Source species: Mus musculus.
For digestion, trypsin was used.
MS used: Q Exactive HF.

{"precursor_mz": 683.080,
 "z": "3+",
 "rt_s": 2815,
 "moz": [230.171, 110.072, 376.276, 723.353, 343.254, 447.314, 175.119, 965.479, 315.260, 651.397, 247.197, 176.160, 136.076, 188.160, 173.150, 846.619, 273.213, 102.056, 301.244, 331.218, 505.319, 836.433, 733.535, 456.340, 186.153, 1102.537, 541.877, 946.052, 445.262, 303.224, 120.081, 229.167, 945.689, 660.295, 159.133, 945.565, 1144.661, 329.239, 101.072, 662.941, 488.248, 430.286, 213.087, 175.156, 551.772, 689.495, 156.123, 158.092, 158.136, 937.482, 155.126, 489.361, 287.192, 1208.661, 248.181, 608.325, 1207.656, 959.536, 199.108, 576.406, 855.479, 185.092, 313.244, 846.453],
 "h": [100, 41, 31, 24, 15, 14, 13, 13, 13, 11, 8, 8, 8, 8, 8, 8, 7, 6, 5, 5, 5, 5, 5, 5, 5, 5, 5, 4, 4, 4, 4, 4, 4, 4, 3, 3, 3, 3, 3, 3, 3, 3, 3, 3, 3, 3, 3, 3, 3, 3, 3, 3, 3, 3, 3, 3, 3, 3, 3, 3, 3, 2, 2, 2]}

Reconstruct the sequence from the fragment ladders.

At charge 3+, a precursor m/z of 683.080 gives a neutral mass of 2046.218 Da.

y ions in order from the C-terminus, measured from water plus a proton (19.018):
y1 376.276: +357.258 = K(+229.16)
y2 733.535: +357.259 = K(+229.16)
y3 846.619: +113.084 = L/I
y4 945.689: +99.070 = V
Gap between the last y ion and the whole peptide (MH+): 1101.54 = a gap of unknown composition

The b series is read from the N-terminus and starts from a proton (1.007):
b1 331.218: +330.211 = T with the terminal +229.16
b2 445.262: +114.044 = N
b3 608.325: +163.063 = Y
b4 723.353: +115.028 = D
b5 836.433: +113.080 = L/I
b6 965.479: +129.046 = E
b7 1102.537: +137.058 = H

Match: (tmt)-TNYDIEHVIK(tmt)K(tmt), calculated mass 2046.208 Da. Caveat: nothing in these steps tells L from I.

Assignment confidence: 99%
Peak assignments:
  102.056 immonium E
  110.072 immonium H
  136.076 immonium Y
  230.171 whole tag
  303.224 a1
  331.218 b1
  376.276 y1
  445.262 b2
  541.877 y5²⁺
  551.772 b7²⁺
  608.325 b3
  662.941 y7²⁺
  723.353 b4
  733.535 y2
  836.433 b5
  846.619 y3
  937.482 a6
  945.689 y4
  965.479 b6
  1102.537 b7